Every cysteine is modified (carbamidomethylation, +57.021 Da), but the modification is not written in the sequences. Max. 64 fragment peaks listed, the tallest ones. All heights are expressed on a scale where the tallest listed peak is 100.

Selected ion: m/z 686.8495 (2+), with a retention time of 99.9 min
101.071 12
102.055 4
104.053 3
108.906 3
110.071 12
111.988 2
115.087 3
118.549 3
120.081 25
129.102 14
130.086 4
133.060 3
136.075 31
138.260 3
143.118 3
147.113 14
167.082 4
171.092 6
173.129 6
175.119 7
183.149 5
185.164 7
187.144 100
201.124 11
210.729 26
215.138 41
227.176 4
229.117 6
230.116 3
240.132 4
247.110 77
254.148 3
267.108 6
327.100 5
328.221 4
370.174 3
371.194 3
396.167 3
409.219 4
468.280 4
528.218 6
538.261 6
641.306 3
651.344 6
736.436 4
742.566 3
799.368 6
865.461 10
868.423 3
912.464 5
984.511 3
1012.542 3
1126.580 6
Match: TIIASLHEFNPM
Conf.: very strong, 99%
Modifications: none
Calculated mass: 1371.6857 Da
Mass error: -0.9 ppm
Matched intensity: 59%
Observed mass: 1371.684 Da
Order not shown by the fragments: T1-I2, A4-H7, E8-F9, P11-M12
Matched peaks: {"102.055": "imm E", "104.053": "imm M", "110.071": "imm H", "120.081": "imm F", "173.129": "internal SL-CO", "187.144": "a_2", "201.124": "internal SL", "215.138": "b_2", "227.176": "internal II", "247.110": "y_2", "267.108": "internal HE", "328.221": "b_3", "409.219": "internal ASLH", "468.280": "b_5-H2O", "528.218": "internal HEFN", "736.436": "b_7", "1012.542": "b_9", "1126.580": "b_10"}

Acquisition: Digestion was done with trypsin. The experiment used Q Exactive HF as its mass spectrometer.